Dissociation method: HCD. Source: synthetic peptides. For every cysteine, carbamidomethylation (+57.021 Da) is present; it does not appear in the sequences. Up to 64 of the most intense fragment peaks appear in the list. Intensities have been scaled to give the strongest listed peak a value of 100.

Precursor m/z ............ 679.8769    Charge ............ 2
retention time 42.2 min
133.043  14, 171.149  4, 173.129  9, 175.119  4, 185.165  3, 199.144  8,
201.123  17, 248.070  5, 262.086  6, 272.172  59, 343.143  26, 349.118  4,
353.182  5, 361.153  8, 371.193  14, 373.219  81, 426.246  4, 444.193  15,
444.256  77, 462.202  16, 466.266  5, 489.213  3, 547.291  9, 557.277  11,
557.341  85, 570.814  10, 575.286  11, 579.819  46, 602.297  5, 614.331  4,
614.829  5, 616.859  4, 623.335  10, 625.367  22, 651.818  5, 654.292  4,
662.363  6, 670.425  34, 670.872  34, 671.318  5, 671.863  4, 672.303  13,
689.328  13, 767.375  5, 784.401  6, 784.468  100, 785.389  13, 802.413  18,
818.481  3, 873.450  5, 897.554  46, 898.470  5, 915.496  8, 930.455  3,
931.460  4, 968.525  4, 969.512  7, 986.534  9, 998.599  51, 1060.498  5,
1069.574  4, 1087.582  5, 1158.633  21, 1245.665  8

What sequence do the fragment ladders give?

Charge 2+ and m/z 679.8769 put the neutral mass of the precursor at 1357.739 Da.

Start at 19.018 (water plus a proton) and follow the y series from the C-terminus:
y1 175.119: +156.101 = R
y2 272.172: +97.053 = P
y3 373.219: +101.047 = T
y4 444.256: +71.037 = A
y5 557.341: +113.085 = L/I
y6 670.425: +113.084 = L/I
y7 784.468: +114.043 = N
y8 897.554: +113.086 = L/I
y9 998.599: +101.045 = T
y10 1158.633: +160.034 = C(+57.02)
y11 1245.665: +87.032 = S
Delta mass, final y ion to intact peptide (MH+): 113.08 = L/I

From a start of one proton (1.007), the b ions read from the N-terminal end:
b2 201.123: +200.116 = possibly L/I + S, or T + V
b3 361.153: +160.030 = C(+57.02)
b4 462.202: +101.049 = T
b5 575.286: +113.084 = L/I
b6 689.328: +114.042 = N
b7 802.413: +113.085 = L/I
b8 915.496: +113.083 = L/I
b9 986.534: +71.038 = A
b10 1087.582: +101.048 = T
What remains between the final b ion and the whole peptide (MH+, less water)? 253.15 = possibly P + R

The match is the peptide LSCTLNLLATPR. Its calculated mass is 1357.739 Da. Note that the steps do not separate L from I.

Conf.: almost certain
Fragment annotation: 133.043 (imm(C(cam))) | 173.129 (a2) | 175.119 (y1) | 201.123 (b2) | 248.070 (SC internal) | 262.086 (CT internal) | 272.172 (y2) | 343.143 (b3-H2O) | 349.118 (SCT internal) | 361.153 (b3) | 373.219 (y3) | 426.246 (y4-H2O) | 444.193 (b4-H2O) | 444.256 (y4) | 462.202 (b4) | 489.213 (CTLN internal) | 547.291 (a5) | 557.277 (b5-H2O) | 557.341 (y5) | 570.814 (y10-H2O 2+) | 575.286 (b5) | 579.819 (y10 2+) | 614.331 (y11-H2O 2+) | 614.829 (y11-H2O 2+ M+1) | 623.335 (y11 2+) | 670.425 (y6) | 670.872 (precursor-H2O 2+) | 671.318 (b6-H2O) | 672.303 (b6-NH3) | 689.328 (b6) | 784.401 (b7-H2O) | 784.468 (y7) | 785.389 (b7-NH3) | 802.413 (b7) | 897.554 (y8) | 898.470 (b8-NH3) | 915.496 (b8) | 968.525 (b9-H2O) | 969.512 (b9-NH3) | 986.534 (b9) | 998.599 (y9) | 1069.574 (b10-H2O) | 1087.582 (b10) | 1158.633 (y10) | 1245.665 (y11)